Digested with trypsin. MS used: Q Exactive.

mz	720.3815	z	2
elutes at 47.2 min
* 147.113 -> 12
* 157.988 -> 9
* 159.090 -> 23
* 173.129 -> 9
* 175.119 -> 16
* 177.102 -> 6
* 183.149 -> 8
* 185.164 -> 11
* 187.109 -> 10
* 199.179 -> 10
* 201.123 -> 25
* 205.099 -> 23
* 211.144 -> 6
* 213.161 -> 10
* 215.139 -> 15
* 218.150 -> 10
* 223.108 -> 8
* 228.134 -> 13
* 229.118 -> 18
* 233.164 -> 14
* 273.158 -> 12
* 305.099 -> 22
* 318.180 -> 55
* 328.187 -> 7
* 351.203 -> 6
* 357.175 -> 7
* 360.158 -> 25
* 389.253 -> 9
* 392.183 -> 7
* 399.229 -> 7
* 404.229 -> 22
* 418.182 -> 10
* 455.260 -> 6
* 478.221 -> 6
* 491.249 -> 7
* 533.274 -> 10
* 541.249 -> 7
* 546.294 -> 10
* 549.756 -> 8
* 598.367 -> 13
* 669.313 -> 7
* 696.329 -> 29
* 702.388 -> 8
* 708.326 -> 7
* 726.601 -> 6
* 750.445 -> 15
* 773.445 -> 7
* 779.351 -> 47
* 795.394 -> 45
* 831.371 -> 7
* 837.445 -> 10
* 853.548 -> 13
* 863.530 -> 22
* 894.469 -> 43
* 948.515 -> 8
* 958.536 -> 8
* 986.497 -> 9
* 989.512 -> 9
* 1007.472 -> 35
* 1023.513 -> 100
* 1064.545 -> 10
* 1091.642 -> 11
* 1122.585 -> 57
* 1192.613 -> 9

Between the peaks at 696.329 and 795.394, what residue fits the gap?
Subtraction gives 99.065, which matches the residue mass of valine (V) (99.068).

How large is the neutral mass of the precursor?
A neutral mass of 1438.748 Da follows from (m/z − 1.00728) × 2.

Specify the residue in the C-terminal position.
Lysine, K.

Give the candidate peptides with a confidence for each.
FGLVEVVYEWAK
Probability correct: 99%

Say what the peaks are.
147.113	y(1)
218.150	y(2)
404.229	y(3)
533.274	y(4)
696.329	y(5)
795.394	y(6)
894.469	y(7)
1023.513	y(8)
1122.585	y(9)
205.099	b(2)
318.180	b(3)
546.294	b(5)
201.123	y(2)-17
177.102	a(2)
185.164	int. LV-28
213.161	int. LV
229.118	int. VE
328.187	int. VEV
392.183	int. VYE
491.249	int. EVVY
159.090	immonium W

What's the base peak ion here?
The ion y(8) gives the peak at m/z 1023.513; it corresponds to the last 8 residues (EVVYEWAK), charge 1+.

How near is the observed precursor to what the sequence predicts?
Theoretical m/z 720.3821; mass error -0.8 ppm.